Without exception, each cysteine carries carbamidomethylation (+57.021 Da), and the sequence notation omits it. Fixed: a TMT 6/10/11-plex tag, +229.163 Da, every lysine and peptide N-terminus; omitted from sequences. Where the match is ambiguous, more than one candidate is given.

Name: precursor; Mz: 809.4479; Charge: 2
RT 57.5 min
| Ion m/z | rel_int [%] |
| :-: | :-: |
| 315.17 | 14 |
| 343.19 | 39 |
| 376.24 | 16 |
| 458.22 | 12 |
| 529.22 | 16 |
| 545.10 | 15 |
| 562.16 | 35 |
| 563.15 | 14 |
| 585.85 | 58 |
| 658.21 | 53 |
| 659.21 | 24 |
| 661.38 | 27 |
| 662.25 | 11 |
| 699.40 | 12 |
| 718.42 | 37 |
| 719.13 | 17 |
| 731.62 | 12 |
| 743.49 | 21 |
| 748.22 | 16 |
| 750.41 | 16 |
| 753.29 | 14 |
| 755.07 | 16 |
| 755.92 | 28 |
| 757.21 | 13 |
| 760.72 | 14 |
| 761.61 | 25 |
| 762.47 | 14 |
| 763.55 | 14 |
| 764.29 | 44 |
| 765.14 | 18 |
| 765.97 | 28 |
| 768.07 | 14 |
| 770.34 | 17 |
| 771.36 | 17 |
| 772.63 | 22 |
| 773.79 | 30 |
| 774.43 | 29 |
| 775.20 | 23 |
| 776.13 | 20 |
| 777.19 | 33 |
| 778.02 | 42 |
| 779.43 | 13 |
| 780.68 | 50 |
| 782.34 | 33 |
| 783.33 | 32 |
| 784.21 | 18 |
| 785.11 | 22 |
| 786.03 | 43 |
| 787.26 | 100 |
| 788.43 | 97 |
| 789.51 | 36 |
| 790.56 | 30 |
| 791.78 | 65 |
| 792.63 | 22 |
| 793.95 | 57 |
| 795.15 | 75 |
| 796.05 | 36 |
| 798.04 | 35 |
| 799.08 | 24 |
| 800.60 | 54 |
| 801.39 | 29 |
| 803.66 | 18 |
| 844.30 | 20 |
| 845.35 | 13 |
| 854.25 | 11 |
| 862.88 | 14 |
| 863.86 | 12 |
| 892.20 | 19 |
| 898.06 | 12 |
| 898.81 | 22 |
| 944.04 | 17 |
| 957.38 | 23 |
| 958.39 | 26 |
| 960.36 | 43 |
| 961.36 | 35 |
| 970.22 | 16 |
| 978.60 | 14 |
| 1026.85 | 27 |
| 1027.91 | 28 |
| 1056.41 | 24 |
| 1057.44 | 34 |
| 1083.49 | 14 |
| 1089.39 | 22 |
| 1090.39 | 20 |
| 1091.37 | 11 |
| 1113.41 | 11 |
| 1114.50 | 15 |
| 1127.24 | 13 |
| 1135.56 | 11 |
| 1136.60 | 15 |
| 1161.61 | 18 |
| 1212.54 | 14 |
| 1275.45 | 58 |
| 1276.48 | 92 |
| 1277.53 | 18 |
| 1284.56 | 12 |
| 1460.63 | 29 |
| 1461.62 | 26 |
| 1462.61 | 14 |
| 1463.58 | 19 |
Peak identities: 562.16 y(5); 774.43 y(7) +LV; 960.36 y(8) +W; 1089.39 y(9) +E; 1275.45 y(10) +W; 343.19 b(1) +I; 529.22 b(2) +W; 658.21 b(3) +E; 844.30 b(4) +W; 957.38 b(5) +L; 1056.41 b(6) +V; 1113.41 b(7) +G; 1212.54 b(8) +V; 315.17 a(1); 545.10 y(5)-NH3 or y(9)++; 800.60 prec-H2O++; 563.15 y(5) iso1; 659.21 b(3) iso1; 845.35 b(4) iso1
Ranking:
  IWEWLVGVACR (90%)
Modifications: only the fixed ones; Chemical formula: C73[13C]4H117N18[15N]O17S; Monoisotopic mass: 1616.8700 Da; Mass error: +6.9 ppm; Matched intensity: 19%; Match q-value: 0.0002; Protein: Zinc finger ZZ-type and EF-hand domain-containing protein 1 (ZZEF1, O43149); Location: 2827-2837; Species: Homo sapiens; Precursor neutral mass: 1616.881 Da

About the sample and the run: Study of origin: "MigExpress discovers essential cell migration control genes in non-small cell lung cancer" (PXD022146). The sample was prepared from Homo sapiens. Sample conditions: material: cultured cells (cell lysate); medium: RPMI with 10% FBS. Digested with trypsin. Instrument: Orbitrap Fusion Lumos, CID. Fragment m/z values are accurate only to about 0.5.